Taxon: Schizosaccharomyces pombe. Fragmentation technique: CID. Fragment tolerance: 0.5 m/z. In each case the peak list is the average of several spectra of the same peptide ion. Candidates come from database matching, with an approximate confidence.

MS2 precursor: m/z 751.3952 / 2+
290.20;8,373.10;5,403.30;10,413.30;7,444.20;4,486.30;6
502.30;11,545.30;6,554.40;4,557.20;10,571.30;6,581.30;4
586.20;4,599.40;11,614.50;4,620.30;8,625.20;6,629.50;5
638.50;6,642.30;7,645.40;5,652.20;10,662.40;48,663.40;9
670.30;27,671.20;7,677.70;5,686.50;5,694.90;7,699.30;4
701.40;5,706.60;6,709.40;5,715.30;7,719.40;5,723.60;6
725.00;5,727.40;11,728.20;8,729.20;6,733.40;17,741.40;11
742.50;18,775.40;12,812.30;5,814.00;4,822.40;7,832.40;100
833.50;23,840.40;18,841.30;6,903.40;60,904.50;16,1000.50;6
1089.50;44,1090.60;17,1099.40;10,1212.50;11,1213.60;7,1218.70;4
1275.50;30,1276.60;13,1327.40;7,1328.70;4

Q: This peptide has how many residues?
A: The peptide has 13 residues.

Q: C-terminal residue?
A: R = arginine.

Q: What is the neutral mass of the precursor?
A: Neutral mass: 1500.776 Da; formula: (m/z − 1.00728) × 2.

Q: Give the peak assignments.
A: {"290.20": "y2+", "403.30": "y3+", "502.30": "y4+", "662.40": "y5+", "775.40": "y6+", "832.40": "y7+", "903.40": "y8+", "1089.50": "y9+", "545.30": "y9++", "1218.70": "y10+", "1275.50": "y11+", "638.50": "y11++", "694.90": "y12++", "413.30": "b4+", "599.40": "b5+", "670.30": "b6+", "727.40": "b7+", "840.40": "b8+", "1000.50": "b9+", "1099.40": "b10+", "1212.50": "b11+", "645.40": "y5-NH3+", "581.30": "b5-H2O+", "652.20": "b6-H2O+", "709.40": "b7-H2O+", "822.40": "b8-H2O+", "571.30": "a5+", "642.30": "a6+", "699.30": "a7+", "742.50": "parent-H2O++", "663.40": "y5+ isotope", "671.20": "b6+ isotope", "833.50": "y7+ isotope", "841.30": "b8+ isotope", "904.50": "y8+ isotope", "1090.60": "y9+ isotope", "1213.60": "b11+ isotope", "1276.60": "y11+ isotope"}

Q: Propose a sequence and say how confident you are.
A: ILGEWAGLC(cam)VLDR [0.99]

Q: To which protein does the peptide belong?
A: Small ribosomal subunit protein eS12B (rps1202, O74322), residues 102 to 114.

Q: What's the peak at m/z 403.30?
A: The peak at m/z 403.30 belongs to y3+, i.e. the last 3 residues (LDR), charge 1+.

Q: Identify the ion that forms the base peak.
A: Assignment for m/z 832.40: y7+, i.e. the last 7 residues (GLCVLDR), charge 1+.